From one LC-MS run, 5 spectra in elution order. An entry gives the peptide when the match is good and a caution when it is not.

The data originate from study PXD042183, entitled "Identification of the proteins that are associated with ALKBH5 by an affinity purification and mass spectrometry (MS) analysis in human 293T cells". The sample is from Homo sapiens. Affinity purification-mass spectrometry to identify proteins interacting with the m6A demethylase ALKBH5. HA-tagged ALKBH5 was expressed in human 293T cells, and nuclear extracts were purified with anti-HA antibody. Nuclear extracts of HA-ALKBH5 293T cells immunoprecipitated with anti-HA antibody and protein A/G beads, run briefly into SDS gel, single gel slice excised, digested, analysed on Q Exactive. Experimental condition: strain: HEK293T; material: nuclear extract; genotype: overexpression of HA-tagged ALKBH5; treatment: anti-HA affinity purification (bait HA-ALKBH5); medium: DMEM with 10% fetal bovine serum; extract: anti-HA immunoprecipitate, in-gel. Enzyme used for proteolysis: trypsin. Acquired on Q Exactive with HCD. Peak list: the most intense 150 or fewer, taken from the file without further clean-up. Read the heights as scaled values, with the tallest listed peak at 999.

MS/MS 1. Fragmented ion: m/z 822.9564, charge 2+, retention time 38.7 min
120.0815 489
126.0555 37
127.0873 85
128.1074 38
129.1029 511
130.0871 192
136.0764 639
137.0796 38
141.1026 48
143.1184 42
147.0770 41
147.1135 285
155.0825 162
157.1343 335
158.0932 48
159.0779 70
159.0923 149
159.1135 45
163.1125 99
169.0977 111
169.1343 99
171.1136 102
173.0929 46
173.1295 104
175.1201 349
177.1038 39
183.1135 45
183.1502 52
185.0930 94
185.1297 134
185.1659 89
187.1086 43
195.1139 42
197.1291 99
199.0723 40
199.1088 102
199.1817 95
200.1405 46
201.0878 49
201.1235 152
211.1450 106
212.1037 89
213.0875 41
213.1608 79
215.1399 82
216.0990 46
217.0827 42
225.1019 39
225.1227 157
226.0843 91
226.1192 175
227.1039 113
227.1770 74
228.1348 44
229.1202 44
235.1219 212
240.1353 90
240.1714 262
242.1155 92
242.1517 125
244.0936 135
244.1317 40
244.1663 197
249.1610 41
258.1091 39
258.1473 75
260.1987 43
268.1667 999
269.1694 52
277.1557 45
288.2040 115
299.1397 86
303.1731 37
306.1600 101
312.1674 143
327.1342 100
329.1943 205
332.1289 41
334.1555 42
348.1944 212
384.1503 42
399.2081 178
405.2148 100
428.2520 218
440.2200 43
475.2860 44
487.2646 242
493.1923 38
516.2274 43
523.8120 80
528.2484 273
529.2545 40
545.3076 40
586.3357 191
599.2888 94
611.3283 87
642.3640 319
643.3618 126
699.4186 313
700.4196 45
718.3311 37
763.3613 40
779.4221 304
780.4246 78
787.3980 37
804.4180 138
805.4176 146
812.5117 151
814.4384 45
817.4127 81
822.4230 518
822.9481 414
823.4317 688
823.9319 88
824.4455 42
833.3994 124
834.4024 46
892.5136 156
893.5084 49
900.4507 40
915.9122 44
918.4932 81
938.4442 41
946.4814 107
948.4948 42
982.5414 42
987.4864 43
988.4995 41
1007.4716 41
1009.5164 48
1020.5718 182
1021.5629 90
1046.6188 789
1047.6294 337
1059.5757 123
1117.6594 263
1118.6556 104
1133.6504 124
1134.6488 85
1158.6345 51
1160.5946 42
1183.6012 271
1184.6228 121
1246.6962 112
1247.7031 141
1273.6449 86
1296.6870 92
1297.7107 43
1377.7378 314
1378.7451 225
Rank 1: [Delta:H(2)C(2)]-LQMEAPHIIVGTPGR, probability 85%
Calculated mass: 1643.8817 Da; Mass error: +10.0 ppm; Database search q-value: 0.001; Precursor neutral mass: 1643.898 Da
Ions assigned: 158.0932: y1-NH3, 175.1201: y1, 240.1353: internal VGT-H2O, 240.1714: a2, 258.1473: internal VGT, 268.1667: b2, 269.1694: b2 isotope, 306.1600: internal APH, 312.1674: y3-NH3, 329.1943: y3, 332.1289: internal MEA, 399.2081: b3, 475.2860: y9++, 487.2646: y5, 523.8120: y10++, 528.2484: b4, 529.2545: b4 isotope, 586.3357: y6, 599.2888: b5, 699.4186: y7, 700.4196: y7 isotope, 812.5117: y8, 814.4384: precursor-NH3++, 822.9481: precursor++, 833.3994: b7, 834.4024: b7 isotope, 918.4932: a8, 946.4814: b8, 1046.6188: y10, 1047.6294: y10 isotope, 1059.5757: b9, 1117.6594: y11, 1118.6556: y11 isotope, 1158.6345: b10, 1246.6962: y12, 1247.7031: y12 isotope, 1377.7378: y13, 1378.7451: y13 isotope

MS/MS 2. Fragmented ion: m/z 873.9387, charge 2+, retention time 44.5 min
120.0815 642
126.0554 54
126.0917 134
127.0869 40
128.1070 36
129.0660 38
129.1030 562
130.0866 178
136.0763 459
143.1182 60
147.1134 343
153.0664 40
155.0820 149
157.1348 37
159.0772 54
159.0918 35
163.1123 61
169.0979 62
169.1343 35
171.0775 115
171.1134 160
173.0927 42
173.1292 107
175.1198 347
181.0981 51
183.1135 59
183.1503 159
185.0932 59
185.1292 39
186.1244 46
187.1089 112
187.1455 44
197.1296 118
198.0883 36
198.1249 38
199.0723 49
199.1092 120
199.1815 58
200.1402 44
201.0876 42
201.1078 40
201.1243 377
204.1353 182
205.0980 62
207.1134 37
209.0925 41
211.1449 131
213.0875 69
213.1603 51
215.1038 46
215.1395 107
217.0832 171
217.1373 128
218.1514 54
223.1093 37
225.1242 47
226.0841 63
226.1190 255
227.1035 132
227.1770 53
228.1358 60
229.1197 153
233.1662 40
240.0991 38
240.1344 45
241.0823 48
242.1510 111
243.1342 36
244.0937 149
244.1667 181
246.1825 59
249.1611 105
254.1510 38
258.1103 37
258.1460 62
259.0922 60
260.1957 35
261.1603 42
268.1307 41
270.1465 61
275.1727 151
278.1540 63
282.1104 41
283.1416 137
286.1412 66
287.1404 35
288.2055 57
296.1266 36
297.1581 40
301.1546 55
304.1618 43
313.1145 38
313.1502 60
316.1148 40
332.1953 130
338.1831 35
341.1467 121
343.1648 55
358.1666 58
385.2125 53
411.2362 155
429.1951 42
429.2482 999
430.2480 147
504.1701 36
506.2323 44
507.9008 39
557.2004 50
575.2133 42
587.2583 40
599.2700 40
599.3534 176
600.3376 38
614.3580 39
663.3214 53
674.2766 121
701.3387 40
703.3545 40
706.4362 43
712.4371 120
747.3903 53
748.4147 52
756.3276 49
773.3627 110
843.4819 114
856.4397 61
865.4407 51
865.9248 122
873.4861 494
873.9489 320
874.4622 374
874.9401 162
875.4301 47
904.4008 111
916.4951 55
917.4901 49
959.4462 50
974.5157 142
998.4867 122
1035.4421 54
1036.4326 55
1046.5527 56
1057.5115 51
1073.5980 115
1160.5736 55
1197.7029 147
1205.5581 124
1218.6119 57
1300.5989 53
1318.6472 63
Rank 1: [Acetyl]-KDC[Carbamidomethyl]EVVMMIGLPGAGK, probability 75%
Precursor neutral mass: 1745.863 Da
Ions assigned: 129.1030: y1-H2O, 130.0866: y1-NH3, 143.1182: a1, 147.1134: y1, 171.1134: b1, 186.1244: y2-H2O, 187.1089: y2-NH3, 204.1353: y2, 226.1190: internal PGA, 258.1460: a2, 268.1307: b2-H2O, 275.1727: y3, 283.1416: internal PGAG, 286.1412: b2, 332.1953: y4, 429.2482: y5, 430.2480: y5 isotope, 557.2004: b4-H2O, 575.2133: b4, 599.3534: y7, 674.2766: b5, 712.4371: y8, 756.3276: b6-NH3, 773.3627: b6, 843.4819: y9, 904.4008: b7, 974.5157: y10, 1035.4421: b8, 1073.5980: y11, 1205.5581: b10, 1300.5989: b11-H2O

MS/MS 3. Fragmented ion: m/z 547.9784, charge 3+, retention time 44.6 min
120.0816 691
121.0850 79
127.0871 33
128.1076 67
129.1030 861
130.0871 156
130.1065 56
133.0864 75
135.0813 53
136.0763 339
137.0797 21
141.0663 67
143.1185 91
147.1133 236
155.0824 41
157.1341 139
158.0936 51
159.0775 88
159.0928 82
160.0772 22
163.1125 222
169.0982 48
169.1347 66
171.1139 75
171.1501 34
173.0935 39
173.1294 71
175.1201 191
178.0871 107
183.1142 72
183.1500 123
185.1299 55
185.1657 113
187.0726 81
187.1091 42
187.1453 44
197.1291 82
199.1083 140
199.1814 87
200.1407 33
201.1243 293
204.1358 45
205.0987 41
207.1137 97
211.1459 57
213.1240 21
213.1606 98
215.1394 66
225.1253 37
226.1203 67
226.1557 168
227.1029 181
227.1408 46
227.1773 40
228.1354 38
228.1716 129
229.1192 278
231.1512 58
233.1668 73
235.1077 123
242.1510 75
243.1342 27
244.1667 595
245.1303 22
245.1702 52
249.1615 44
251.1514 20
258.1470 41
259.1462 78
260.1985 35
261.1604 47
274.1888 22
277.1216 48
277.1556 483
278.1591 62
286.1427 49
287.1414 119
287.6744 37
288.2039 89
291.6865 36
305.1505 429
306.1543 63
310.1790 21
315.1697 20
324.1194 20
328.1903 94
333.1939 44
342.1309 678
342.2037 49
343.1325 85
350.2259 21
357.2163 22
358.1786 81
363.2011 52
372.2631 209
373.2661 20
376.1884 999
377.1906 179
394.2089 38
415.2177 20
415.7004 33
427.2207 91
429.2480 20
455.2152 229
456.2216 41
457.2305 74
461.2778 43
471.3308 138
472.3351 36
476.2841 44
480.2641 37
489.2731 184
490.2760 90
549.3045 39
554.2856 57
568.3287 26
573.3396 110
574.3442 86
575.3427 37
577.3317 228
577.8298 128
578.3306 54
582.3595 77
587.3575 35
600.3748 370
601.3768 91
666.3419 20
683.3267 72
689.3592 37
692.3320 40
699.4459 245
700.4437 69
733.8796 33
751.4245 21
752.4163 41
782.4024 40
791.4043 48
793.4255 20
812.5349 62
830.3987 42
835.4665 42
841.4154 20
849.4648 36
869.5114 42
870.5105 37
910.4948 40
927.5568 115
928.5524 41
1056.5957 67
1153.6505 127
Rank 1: [Acetyl]-VYALPEDLVEVKPK, probability 85%
Calculated mass: 1640.9025 Da; Mass error: +6.6 ppm; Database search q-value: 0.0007; Precursor neutral mass: 1640.913 Da
Ions assigned: 129.1030: y1-H2O, 130.0871: y1-NH3, 130.1065: y1-H2O isotope, 136.0763: immonium Y, 137.0797: immonium Y isotope, 147.1133: y1, 226.1557: y2-H2O, 227.1408: y2-NH3, 244.1667: y2, 245.1702: y2 isotope, 277.1556: a2, 278.1591: a2 isotope, 287.1414: b2-H2O, 291.6865: y5-H2O++, 305.1505: b2, 306.1543: b2 isotope, 324.1194: internal PED-H2O, 328.1903: internal DLV, 342.1309: internal PED, 342.2037: internal LVE, 343.1325: internal PED isotope, 350.2259: y6++, 357.2163: internal EVK, 358.1786: b3-H2O, 372.2631: y3, 373.2661: y3 isotope, 376.1884: b3, 377.1906: b3 isotope, 455.2152: internal LPED, 456.2216: internal LPED isotope, 457.2305: internal EDLV, 461.2778: a4, 471.3308: y4, 472.3351: y4 isotope, 489.2731: b4, 490.2760: b4 isotope, 554.2856: internal PEDLV, 568.3287: y10-H2O++, 577.3317: y10++, 577.8298: y10++ isotope, 578.3306: y10++ 2nd isotope, 582.3595: y5-H2O, 600.3748: y5, 601.3768: y5 isotope, 683.3267: internal PEDLVE, 699.4459: y6, 700.4437: y6 isotope, 812.5349: y7, 830.3987: b7, 927.5568: y8, 928.5524: y8 isotope, 1056.5957: y9, 1153.6505: y10

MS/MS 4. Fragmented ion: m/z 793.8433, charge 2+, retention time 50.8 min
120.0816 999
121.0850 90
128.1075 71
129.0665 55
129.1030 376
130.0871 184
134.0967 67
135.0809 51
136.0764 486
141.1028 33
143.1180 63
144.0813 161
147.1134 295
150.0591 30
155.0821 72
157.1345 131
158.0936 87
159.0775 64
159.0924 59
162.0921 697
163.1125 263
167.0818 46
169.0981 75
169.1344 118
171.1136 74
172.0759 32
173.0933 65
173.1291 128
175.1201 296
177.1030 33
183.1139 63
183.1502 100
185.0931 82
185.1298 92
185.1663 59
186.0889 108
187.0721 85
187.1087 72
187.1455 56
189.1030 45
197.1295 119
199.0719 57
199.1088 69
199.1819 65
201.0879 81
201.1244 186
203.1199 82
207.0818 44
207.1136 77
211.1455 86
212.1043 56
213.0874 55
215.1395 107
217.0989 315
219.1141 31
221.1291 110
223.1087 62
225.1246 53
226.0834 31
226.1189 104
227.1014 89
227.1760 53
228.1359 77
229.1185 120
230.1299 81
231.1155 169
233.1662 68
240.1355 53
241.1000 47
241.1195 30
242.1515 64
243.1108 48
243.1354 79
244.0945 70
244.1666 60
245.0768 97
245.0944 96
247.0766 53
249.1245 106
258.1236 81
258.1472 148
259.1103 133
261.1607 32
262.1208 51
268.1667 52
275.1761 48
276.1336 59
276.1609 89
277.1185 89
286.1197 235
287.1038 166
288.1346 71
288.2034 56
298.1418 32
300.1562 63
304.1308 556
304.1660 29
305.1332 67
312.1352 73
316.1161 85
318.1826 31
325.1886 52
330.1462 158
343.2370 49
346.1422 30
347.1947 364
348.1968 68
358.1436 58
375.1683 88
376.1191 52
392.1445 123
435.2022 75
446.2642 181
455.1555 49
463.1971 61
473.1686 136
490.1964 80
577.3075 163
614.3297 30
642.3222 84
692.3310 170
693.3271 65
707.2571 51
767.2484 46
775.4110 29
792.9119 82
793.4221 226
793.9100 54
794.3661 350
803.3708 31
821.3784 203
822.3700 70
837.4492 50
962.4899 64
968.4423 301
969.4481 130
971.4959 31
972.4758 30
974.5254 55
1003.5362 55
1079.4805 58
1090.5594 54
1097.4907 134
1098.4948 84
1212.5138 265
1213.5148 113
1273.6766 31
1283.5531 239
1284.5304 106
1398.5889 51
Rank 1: [Acetyl]-FNADEFEDMVAEK, probability 50%
Precursor neutral mass: 1585.672 Da
Ions assigned: 120.0816: immonium F, 121.0850: immonium F isotope, 129.1030: y1-H2O, 130.0871: y1-NH3, 143.1180: internal VA-CO, 147.1134: y1, 158.0936: internal NA-CO, 159.0775: internal AD-CO, 162.0921: a1, 171.1136: internal VA, 173.0933: internal AE-CO, 186.0889: internal NA, 187.0721: internal AD, 201.0879: internal AE, 231.1155: internal MV, 245.0768: internal DE, 247.0766: internal DM, 249.1245: internal EF-CO, 258.1472: y2-H2O, 259.1103: internal EF-H2O, 276.1336: a2, 276.1609: y2, 277.1185: internal EF, 286.1197: b2-H2O, 287.1038: b2-NH3, 300.1562: internal VAE, 304.1308: b2, 305.1332: b2 isotope, 316.1161: internal ADE, 346.1422: internal DMV, 347.1947: y3, 348.1968: y3 isotope, 358.1436: b3-NH3, 375.1683: b3, 376.1191: internal EDM, 392.1445: internal DEF, 446.2642: y4, 473.1686: b4-NH3, 490.1964: b4, 577.3075: y5, 692.3310: y6, 803.3708: y7-H2O, 821.3784: y7, 968.4423: y8, 969.4481: y8 isotope, 1079.4805: y9-H2O, 1097.4907: y9, 1098.4948: y9 isotope, 1212.5138: y10, 1213.5148: y10 isotope, 1283.5531: y11

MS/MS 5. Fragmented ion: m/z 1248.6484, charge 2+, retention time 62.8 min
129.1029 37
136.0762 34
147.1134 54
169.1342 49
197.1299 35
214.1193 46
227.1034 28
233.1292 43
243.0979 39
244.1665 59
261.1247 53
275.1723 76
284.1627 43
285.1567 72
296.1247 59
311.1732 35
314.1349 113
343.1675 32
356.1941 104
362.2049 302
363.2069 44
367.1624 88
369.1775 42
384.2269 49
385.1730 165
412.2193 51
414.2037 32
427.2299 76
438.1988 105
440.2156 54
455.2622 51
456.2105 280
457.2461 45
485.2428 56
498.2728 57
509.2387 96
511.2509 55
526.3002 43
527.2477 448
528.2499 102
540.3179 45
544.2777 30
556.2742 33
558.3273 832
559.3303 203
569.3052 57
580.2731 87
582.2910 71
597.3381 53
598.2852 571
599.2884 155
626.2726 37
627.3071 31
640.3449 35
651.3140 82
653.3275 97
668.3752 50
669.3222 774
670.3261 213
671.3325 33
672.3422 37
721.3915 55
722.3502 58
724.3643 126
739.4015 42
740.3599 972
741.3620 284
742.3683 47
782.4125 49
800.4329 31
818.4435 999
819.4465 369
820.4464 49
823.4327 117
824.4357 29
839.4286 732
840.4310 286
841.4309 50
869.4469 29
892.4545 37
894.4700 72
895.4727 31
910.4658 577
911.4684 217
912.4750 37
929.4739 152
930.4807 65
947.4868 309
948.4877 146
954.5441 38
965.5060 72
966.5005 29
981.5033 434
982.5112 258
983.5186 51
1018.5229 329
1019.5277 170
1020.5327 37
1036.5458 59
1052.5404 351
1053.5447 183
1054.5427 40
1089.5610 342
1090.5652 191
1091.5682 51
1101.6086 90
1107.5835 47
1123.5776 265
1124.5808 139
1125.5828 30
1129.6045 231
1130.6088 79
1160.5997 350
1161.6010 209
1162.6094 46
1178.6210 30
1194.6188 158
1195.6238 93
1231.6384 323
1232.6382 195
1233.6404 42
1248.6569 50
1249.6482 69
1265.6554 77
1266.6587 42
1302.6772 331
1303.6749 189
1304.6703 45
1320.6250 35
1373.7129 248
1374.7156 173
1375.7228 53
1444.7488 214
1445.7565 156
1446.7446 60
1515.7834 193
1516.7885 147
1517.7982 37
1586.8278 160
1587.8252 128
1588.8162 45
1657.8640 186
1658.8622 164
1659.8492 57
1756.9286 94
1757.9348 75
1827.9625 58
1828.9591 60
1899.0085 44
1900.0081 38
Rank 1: [Acetyl]-EAAAAAAAAVAAAAAAAAAAEPYPVSGAK, probability 90%
Calculated mass: 2495.2656 Da; Mass error: +6.7 ppm; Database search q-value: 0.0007; Precursor neutral mass: 2495.282 Da
Ions assigned: 129.1029: y1-H2O, 136.0762: immonium Y, 147.1134: y1, 169.1342: internal PV-CO, 197.1299: internal PV, 214.1193: internal AAA, 227.1034: internal EP, 233.1292: internal PY-CO, 243.0979: b2, 261.1247: internal PY, 275.1723: y3, 284.1627: internal PVS, 285.1567: internal AAAA, 296.1247: b3-H2O, 314.1349: b3, 362.2049: y4, 363.2069: y4 isotope, 367.1624: b4-H2O, 369.1775: internal AAEP, 385.1730: b4, 412.2193: internal PVSGA, 438.1988: b5-H2O, 456.2105: b5, 457.2461: internal PYPV, 509.2387: b6-H2O, 527.2477: b6, 528.2499: b6 isotope, 540.3179: y6-H2O, 544.2777: internal PYPVS, 558.3273: y6, 559.3303: y6 isotope, 580.2731: b7-H2O, 598.2852: b7, 599.2884: b7 isotope, 651.3140: b8-H2O, 669.3222: b8, 670.3261: b8 isotope, 671.3325: b8 2nd isotope, 721.3915: y7, 722.3502: b9-H2O, 740.3599: b9, 741.3620: b9 isotope, 742.3683: b9 2nd isotope, 800.4329: y8-H2O, 818.4435: y8, 819.4465: y8 isotope, 820.4464: y8 2nd isotope, 839.4286: b10, 840.4310: b10 isotope, 841.4309: b10 2nd isotope, 892.4545: b11-H2O, 910.4658: b11, 911.4684: b11 isotope, 912.4750: b11 2nd isotope, 929.4739: y9-H2O, 930.4807: y9-H2O isotope, 947.4868: y9, 948.4877: y9 isotope, 981.5033: b12, 982.5112: b12 isotope, 983.5186: b12 2nd isotope, 1018.5229: y10, 1019.5277: y10 isotope, 1020.5327: y10 2nd isotope, 1052.5404: b13, 1053.5447: b13 isotope, 1054.5427: b13 2nd isotope, 1089.5610: y11, 1090.5652: y11 isotope, 1091.5682: y11 2nd isotope, 1123.5776: b14, 1124.5808: b14 isotope, 1125.5828: b14 2nd isotope, 1160.5997: y12, 1161.6010: y12 isotope, 1162.6094: y12 2nd isotope, 1194.6188: b15, 1195.6238: b15 isotope, 1231.6384: y13, 1232.6382: y13 isotope, 1233.6404: y13 2nd isotope, 1265.6554: b16, 1266.6587: b16 isotope, 1302.6772: y14, 1303.6749: y14 isotope, 1304.6703: y14 2nd isotope, 1373.7129: y15, 1374.7156: y15 isotope, 1375.7228: y15 2nd isotope, 1444.7488: y16, 1445.7565: y16 isotope, 1515.7834: y17, 1516.7885: y17 isotope, 1517.7982: y17 2nd isotope, 1586.8278: y18, 1587.8252: y18 isotope, 1588.8162: y18 2nd isotope, 1657.8640: y19, 1658.8622: y19 isotope, 1756.9286: y20, 1757.9348: y20 isotope, 1827.9625: y21, 1828.9591: y21 isotope, 1899.0085: y22, 1900.0081: y22 isotope